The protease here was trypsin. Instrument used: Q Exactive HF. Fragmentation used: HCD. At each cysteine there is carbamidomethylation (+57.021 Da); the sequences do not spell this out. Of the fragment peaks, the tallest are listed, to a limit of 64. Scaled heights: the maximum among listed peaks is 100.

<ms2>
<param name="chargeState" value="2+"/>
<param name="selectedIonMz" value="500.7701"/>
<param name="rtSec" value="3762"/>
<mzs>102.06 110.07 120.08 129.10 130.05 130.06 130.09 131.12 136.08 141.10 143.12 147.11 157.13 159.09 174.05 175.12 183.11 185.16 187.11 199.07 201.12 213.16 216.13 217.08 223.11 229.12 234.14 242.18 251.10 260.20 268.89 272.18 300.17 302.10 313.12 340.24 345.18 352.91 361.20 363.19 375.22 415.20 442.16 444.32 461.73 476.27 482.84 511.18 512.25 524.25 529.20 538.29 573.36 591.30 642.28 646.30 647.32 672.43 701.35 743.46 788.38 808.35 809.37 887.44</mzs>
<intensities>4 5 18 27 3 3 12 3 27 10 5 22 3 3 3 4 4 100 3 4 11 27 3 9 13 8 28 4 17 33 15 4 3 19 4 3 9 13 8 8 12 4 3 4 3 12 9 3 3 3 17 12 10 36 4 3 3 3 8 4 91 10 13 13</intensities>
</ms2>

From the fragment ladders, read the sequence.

Charge 2+ and m/z 500.7701 put the neutral mass of the precursor at 999.526 Da.

y fragments, read from the C-terminus, starting with one water and one proton (19.018):
y1 147.11: +128.09 = K
y2 260.20: +113.09 = L/I
y3 375.22: +115.02 = D
y4 538.29: +163.07 = Y
y5 701.35: +163.06 = Y
y6 788.38: +87.03 = S
y7 887.44: +99.06 = V
Beyond the last y ion, up to the whole peptide (MH+): 113.09 = L/I

Match = LVSYYDLK, mass (calc.) = 999.528 Da. Note that the steps do not separate L from I.

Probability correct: 0.99
Peak labels:
mz,ion
129.10,y1-H2O
130.09,y1-NH3
136.08,Y immonium
147.11,y1
185.16,a2
187.11,internal VS
201.12,internal DL-CO
213.16,b2
223.11,internal SY-CO
229.12,internal DL
242.18,y2-H2O
251.10,internal SY
260.20,y2
375.22,y3
442.16,internal YYD
529.20,internal SYYD
538.29,y4
701.35,y5
788.38,y6
887.44,y7